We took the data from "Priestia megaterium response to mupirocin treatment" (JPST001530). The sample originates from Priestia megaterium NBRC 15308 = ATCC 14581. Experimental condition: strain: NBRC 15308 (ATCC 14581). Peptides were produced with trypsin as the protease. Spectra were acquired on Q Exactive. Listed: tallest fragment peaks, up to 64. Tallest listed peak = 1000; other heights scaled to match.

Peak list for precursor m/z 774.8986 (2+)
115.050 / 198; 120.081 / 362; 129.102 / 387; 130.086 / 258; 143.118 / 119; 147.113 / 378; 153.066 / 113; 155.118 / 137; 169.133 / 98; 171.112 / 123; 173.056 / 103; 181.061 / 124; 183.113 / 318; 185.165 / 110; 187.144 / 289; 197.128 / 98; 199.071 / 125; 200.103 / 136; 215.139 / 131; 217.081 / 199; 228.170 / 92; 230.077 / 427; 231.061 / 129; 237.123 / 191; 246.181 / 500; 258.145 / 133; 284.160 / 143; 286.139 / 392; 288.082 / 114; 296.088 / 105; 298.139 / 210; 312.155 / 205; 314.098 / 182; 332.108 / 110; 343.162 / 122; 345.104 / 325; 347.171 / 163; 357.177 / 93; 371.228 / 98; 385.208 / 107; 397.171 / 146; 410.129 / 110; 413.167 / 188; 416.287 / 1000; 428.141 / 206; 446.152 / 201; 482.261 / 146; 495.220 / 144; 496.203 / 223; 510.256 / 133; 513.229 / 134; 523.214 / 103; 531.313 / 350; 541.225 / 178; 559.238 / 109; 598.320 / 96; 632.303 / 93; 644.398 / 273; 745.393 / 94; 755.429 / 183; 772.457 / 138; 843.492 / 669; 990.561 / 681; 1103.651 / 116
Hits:
* GGDDTLFAQIDGIVK: very strong, 99%
Share of listed intensity explained: 72%; Cleavages seen: 12 of 14; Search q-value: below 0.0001; Protein: Large ribosomal subunit protein bL27 (rpmA, A0A0B6AM60); Protein's organism: Priestia megaterium
Annotation: 147.113 is y1, 246.181 is y2, 416.287 is y4, 531.313 is y5, 644.398 is y6, 772.457 is y7, 843.492 is y8, 990.561 is y9, 1103.651 is y10, 115.050 is b2, 230.077 is b3, 345.104 is b4, 446.152 is b5, 559.238 is b6, 129.102 is y1-H2O, 130.086 is y1-NH3, 228.170 is y2-H2O, 755.429 is y7-NH3, 428.141 is b5-H2O, 541.225 is b6-H2O, 143.118 is internal GI-CO, 171.112 is internal GI, 173.056 is internal GD, 187.144 is internal TL-CO, 197.128 is internal TL-H2O, 199.071 is internal DT-H2O, 200.103 is internal AQ, 215.139 is internal TL, 217.081 is internal DT, 231.061 is internal DD, 286.139 is internal IDG, 288.082 is internal GDD, 314.098 is internal DDT-H2O, 332.108 is internal DDT, 347.171 is internal FAQ, 357.177 is internal QID, 385.208 is internal DGIV, 120.081 is immonium F